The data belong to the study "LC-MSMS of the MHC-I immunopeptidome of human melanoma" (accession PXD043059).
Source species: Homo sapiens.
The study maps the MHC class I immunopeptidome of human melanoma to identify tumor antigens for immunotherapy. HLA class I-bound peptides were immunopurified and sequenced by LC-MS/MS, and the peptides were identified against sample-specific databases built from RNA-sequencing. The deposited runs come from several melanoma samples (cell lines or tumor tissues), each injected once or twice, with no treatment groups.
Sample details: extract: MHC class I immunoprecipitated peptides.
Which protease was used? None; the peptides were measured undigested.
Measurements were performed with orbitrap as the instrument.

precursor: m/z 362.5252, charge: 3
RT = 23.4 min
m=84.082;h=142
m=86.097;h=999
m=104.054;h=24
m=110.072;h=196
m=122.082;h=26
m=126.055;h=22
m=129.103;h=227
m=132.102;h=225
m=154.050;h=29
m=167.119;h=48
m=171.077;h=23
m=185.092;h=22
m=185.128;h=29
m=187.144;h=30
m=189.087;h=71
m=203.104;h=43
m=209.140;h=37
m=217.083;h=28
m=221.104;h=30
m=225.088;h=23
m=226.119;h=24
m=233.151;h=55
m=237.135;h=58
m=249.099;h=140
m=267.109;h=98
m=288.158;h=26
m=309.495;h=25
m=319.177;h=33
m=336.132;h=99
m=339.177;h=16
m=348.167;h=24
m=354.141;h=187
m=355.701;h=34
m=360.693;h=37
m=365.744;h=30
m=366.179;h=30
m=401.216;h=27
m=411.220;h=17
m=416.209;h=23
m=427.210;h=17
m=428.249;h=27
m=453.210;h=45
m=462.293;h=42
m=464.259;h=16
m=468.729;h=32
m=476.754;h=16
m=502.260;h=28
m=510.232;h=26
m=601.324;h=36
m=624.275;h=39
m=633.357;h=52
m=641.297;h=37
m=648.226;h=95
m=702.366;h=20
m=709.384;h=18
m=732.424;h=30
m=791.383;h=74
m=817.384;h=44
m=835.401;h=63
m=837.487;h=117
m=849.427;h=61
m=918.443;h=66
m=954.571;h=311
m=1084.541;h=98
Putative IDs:
* SEHVGNKTTI	high, 99%
PTMs: none | Molecular formula: C45H76N14O17 | Monoisotopic mass: 1084.5513 Da | Precursor error: +2.3 ppm | Explained intensity: 61% | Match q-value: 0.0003 | Organism: Homo sapiens | Observed mass: 1084.554 Da | Order taken from the database: S1-E2, K7-T8
Interpreted peaks: 86.10 -> Imm-L/I; 132.10 -> y1; 110.07 -> Imm-H; 354.14 -> b3; 84.08 -> Imm-K-NH3; 249.10 -> internal-EH-H2O; 336.13 -> b3-H2O; 267.11 -> internal-EH; 189.09 -> a2; 835.40 -> b8-H2O; 237.14 -> internal-HV; 233.15 -> y2; 633.36 -> y6; 453.21 -> b4; 203.10 -> internal-TT; 462.29 -> y4; 624.28 -> b6; 209.14 -> internal-HV-CO; 468.73 -> b9-H2O++; 732.42 -> y7; 366.18 -> internal-EHV; 217.08 -> b2; 401.22 -> internal-GNKT; 510.23 -> b5; 348.17 -> internal-EHV-H2O; 185.09 -> internal-TT-H2O; 427.21 -> b8++